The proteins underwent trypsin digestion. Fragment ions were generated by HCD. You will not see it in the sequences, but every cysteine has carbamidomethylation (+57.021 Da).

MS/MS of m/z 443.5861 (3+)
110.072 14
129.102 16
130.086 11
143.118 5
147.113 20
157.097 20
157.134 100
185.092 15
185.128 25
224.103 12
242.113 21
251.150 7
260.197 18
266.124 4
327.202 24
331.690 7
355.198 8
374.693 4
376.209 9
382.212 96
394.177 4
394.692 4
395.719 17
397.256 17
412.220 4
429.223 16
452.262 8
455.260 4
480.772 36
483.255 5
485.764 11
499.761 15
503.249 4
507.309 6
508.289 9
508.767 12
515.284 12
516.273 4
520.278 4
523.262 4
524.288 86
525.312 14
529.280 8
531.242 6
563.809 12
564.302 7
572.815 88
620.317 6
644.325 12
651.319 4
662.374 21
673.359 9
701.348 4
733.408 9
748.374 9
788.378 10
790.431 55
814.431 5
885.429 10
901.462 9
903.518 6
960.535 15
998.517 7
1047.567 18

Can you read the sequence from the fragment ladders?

The neutral mass is 1327.736 Da for the 3+ precursor at m/z 443.5861.

y-ion series, C-terminus onward, starting at 19.018 (water plus a proton):
y1 147.113: +128.095 = K
y2 260.197: +113.084 = L/I
y3 397.256: +137.059 = H
y4 525.312: +128.056 = Q
y5 662.374: +137.062 = H
y6 733.408: +71.034 = A
y7 790.431: +57.023 = G
y8 903.518: +113.087 = L/I
y9 960.535: +57.017 = G
y10 1047.567: +87.032 = S
Interval from the last y ion to the full peptide (MH+): 281.18 = a gap that this step does not resolve

Reading, N- to C-terminus: [281.18]SGLGAHQHLK (unresolved stretches are given as masses). Mass does not tell L from I, so L stands for either.

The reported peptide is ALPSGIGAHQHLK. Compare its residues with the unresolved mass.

- ALP: calculated 281.174, observed 281.18
Peptide mass: 1327.736 Da (calculated).

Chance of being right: 99%
Ions assigned: 110.072 = imm. H, 129.102 = y1-H2O, 130.086 = y1-NH3, 147.113 = y1, 157.097 = internal PS-CO, 157.134 = a2, 185.092 = internal PS, 185.128 = b2, 224.103 = internal PSG-H2O, 242.113 = internal PSG, 251.150 = internal HL, 260.197 = y2, 266.124 = internal HQ, 331.690 = y5^2, 355.198 = internal LPSG, 382.212 = y11^3, 395.719 = y7^2, 397.256 = y3, 412.220 = internal PSGIG, 452.262 = y8^2, 480.772 = y9^2, 483.255 = internal PSGIGA, 508.289 = y4-NH3, 515.284 = y10-H2O^2, 524.288 = y10^2, 525.312 = y4, 563.809 = y11-H2O^2, 564.302 = y11-NH3^2, 572.815 = y11^2, 662.374 = y5, 733.408 = y6, 790.431 = y7, 903.518 = y8, 960.535 = y9, 1047.567 = y10